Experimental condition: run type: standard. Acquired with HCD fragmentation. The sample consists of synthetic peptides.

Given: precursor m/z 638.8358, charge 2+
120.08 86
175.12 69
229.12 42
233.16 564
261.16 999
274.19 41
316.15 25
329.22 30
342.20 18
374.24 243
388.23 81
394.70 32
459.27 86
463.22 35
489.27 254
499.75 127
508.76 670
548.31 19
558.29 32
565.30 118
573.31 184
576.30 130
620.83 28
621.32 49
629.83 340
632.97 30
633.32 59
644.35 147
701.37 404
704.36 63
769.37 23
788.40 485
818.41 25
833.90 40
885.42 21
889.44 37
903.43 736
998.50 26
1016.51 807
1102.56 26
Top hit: FLLDSGANANVR
Probability correct: 0.99
Mods: none
Molecular formula: C55H89N17O18
Mass error: -0.1 ppm
Intensity explained: 97%
Precursor neutral mass: 1275.657 Da
Stretches of unproven order: none
Marked peaks: 120.08 is Imm-F; 175.12 is y(1); 229.12 is int(LD); 233.16 is a(2); 261.16 is b(2); 274.19 is y(2); 316.15 is int(LDS); 342.20 is int(LLD); 374.24 is b(3); 388.23 is y(3); 394.70 is y(8)++; 459.27 is y(4); 489.27 is b(4); 499.75 is y(10)-H2O++; 508.76 is y(10)++; 548.31 is a(5); 558.29 is b(5)-H2O; 565.30 is y(11)++; 573.31 is y(5); 576.30 is b(5); 629.83 is parent-H2O++; 633.32 is b(6); 644.35 is y(6); 701.37 is y(7); 704.36 is b(7); 788.40 is y(8); 818.41 is b(8); 885.42 is y(9)-H2O; 889.44 is b(9); 903.43 is y(9); 998.50 is y(10)-H2O; 1016.51 is y(10); 1102.56 is b(11)